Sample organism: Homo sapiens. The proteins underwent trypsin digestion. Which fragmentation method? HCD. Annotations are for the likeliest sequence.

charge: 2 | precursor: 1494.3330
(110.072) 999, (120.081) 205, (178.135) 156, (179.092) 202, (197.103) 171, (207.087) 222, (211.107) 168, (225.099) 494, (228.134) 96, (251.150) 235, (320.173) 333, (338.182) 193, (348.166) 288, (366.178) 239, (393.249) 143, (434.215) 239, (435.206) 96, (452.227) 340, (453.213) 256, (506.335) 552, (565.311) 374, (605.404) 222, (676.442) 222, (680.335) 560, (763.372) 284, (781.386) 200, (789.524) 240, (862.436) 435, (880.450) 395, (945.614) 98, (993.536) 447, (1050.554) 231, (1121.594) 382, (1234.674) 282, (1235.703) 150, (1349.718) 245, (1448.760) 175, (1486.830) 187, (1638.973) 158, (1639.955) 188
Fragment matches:
110.072	imm. H
120.081	imm. F
197.103	internal SH-CO
207.087	internal SH-H2O
211.107	b_2-NH3
225.099	internal SH
228.134	b_2
251.150	internal HL
320.173	internal LSH-H2O
338.182	internal LSH
366.178	internal HLD
393.249	y_3
434.215	b_4-H2O
435.206	b_4-NH3
452.227	b_4
506.335	y_4
565.311	b_5
605.404	y_5
676.442	y_6
680.335	b_6
763.372	b_7-H2O
781.386	b_7
789.524	y_7
862.436	b_8-H2O
880.450	b_8
945.614	y_9
993.536	b_9
1050.554	b_10
1121.594	b_11
1234.674	b_12
1349.718	b_13
1448.760	b_14
1638.973	y_15
Proposed peptides:
1. NLSHLDTVLGALDVQEHSLGVLAVLFVK - confident
Modifications: none; Elemental formula: C136H223N35O40; Monoisotopic mass: 2986.6492 Da; Precursor mass error: +0.8 ppm; Explained intensity: 87%; Organism: Homo sapiens; Precursor neutral mass: 2986.651 Da